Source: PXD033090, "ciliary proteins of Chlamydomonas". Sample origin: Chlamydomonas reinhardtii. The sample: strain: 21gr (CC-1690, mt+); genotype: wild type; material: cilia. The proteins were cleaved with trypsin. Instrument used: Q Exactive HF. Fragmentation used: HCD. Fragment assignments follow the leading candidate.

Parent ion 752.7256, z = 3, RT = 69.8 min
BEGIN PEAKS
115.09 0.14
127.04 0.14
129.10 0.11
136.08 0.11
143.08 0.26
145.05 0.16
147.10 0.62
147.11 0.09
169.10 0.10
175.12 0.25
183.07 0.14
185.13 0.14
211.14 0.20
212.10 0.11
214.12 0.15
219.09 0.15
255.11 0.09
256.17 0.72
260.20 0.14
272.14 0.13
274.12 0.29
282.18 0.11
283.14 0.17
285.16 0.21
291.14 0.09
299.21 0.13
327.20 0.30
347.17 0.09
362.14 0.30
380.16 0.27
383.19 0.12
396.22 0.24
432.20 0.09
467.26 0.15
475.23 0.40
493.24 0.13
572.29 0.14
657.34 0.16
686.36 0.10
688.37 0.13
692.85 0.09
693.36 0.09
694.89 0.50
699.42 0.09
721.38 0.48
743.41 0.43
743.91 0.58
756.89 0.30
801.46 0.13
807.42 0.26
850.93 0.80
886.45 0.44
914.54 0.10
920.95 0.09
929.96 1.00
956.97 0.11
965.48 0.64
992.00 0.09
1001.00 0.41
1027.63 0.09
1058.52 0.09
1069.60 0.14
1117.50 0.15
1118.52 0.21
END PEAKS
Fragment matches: 175.12 = y1 +R | 699.42 = y6 | 572.29 = y10^2+ | 657.34 = y12^2+ +GL | 692.85 = y13^2+ +A | 721.38 = y14^2+ +G | 756.89 = y15^2+ +A | 807.42 = y16^2+ +T | 850.93 = y17^2+ +S | 886.45 = y18^2+ +A | 929.96 = y19^2+ +S | 965.48 = y20^2+ +A | 1001.00 = y21^2+ +A | 143.08 = b2 +AA | 256.17 = b3 +L | 327.20 = b4 +A | 920.95 = y19-H2O^2+ | 956.97 = y20-NH3^2+ | 992.00 = y21-H2O^2+ | 467.26 = b6-H2O | 115.09 = a2 | 299.21 = a4 | 185.13 = AL internal
Hits:
1. AALAASASTAGAGLGEEERPVTAR | 99%
PTMs: none; Molecular formula: C93H158N30O35; Error: +1.9 ppm; Explained intensity: 48%; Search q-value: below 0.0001; Precursor neutral mass: 2255.155 Da